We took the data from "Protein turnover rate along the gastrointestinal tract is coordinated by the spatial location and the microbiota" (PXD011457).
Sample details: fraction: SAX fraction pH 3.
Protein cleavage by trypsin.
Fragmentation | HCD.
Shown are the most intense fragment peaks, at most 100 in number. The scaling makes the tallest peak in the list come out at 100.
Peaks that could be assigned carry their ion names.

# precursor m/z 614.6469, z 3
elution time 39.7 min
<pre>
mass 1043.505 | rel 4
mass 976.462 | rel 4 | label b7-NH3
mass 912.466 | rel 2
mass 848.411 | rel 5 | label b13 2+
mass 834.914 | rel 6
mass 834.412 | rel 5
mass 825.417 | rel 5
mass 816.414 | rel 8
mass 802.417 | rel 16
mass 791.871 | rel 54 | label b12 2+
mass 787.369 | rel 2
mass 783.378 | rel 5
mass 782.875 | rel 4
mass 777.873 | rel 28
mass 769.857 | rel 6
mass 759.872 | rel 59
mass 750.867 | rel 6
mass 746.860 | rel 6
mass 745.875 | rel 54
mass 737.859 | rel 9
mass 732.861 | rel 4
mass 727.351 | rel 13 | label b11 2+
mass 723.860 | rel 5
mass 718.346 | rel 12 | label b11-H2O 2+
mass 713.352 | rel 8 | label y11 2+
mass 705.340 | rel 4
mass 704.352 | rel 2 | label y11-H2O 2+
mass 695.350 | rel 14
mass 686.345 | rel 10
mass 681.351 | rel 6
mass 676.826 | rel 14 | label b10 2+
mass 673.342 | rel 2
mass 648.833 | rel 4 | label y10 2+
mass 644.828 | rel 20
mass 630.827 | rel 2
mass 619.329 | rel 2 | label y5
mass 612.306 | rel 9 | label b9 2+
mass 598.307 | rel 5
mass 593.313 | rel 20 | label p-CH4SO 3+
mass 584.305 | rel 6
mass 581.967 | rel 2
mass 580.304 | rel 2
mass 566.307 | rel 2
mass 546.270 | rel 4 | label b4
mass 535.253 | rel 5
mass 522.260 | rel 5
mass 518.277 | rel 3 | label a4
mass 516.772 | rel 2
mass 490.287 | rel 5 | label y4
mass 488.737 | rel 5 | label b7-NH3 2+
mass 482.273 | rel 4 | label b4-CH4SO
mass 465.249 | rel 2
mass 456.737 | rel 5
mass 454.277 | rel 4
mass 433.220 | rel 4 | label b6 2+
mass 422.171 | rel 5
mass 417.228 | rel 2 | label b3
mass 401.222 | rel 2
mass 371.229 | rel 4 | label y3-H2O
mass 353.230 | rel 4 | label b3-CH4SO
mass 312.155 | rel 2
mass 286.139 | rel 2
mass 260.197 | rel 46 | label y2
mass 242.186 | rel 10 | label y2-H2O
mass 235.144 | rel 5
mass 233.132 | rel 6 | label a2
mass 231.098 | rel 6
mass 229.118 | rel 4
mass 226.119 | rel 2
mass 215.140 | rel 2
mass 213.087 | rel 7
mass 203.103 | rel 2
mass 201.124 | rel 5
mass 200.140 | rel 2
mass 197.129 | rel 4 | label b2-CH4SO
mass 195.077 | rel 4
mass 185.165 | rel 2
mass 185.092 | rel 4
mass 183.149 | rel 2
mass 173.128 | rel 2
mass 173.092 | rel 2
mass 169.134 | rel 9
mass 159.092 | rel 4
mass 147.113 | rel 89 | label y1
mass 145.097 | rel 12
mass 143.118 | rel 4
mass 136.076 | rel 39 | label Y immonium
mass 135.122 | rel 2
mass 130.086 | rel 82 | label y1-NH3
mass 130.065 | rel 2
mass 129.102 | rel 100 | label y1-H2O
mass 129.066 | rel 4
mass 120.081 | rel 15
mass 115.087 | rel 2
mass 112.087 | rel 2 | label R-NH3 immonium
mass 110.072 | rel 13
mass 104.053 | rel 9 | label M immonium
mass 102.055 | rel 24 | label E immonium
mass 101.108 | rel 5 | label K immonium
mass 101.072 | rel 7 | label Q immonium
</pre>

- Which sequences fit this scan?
  M[+15.9949]IREYRQMVETELK [very high, 99%]

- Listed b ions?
  b3, b4, b6, b9, b10, b11, b12 and b13.